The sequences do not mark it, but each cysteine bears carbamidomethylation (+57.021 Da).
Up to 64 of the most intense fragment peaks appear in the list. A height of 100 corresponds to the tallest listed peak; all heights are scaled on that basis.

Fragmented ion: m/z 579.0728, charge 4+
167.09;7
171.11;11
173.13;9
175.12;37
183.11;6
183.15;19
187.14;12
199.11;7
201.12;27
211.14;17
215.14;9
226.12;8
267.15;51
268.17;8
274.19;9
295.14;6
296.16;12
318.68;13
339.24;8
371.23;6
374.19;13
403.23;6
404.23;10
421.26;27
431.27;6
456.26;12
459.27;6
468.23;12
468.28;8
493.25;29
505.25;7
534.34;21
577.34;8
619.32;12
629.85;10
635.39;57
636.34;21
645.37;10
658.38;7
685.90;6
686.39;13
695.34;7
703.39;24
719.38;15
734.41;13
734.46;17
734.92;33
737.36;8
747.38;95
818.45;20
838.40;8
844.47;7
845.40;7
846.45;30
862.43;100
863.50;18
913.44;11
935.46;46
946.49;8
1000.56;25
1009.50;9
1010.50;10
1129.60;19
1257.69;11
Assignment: AIRDYQVPLKEHEVTIFVR
Confidence: 99%
Molecular formula: C106H169N29O29 | Error: -0.9 ppm
Fragment matches:
b6	747.38
y5	635.39
y1	175.12
b7	846.45
y3	421.26
y8	1000.56
y4	534.34
a7	818.45
y9	1129.60
y7	863.50
y6	734.46
a6	719.38
b6 2+	374.19
b5	619.32
b4	456.26
y10	1257.69
y3-NH3	404.23
y2	274.19
PLKE internal	468.28
PLK internal	339.24
LKE internal	371.23
y11 2+	685.90

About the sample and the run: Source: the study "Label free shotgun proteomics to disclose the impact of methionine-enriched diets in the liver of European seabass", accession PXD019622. Sample from Dicentrarchus labrax. Sample conditions: material: liver; time: 85 days of feeding. Proteolysis: trypsin. Instrument | Q Exactive.